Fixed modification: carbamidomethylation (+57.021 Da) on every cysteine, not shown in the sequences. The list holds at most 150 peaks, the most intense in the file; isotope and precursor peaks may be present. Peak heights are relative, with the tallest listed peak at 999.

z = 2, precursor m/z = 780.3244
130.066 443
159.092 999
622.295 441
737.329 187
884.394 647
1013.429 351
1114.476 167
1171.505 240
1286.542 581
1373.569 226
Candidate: WSDGTEFDSSWSR
Probability correct: 99%
Monoisotopic mass: 1558.6325 Da; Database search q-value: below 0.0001; Measured neutral mass: 1558.634 Da
Marked peaks:
159.092 → Imm-W
622.295 → y5
737.329 → y6
884.394 → y7
1013.429 → y8
1114.476 → y9
1171.505 → y10
1286.542 → y11
1373.569 → y12

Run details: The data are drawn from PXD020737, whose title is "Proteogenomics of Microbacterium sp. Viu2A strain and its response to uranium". The sample comes from Microbacterium sp. Experimental condition: strain: Viu2A. Proteolysis was carried out with trypsin. Spectrometer: Q Exactive HF.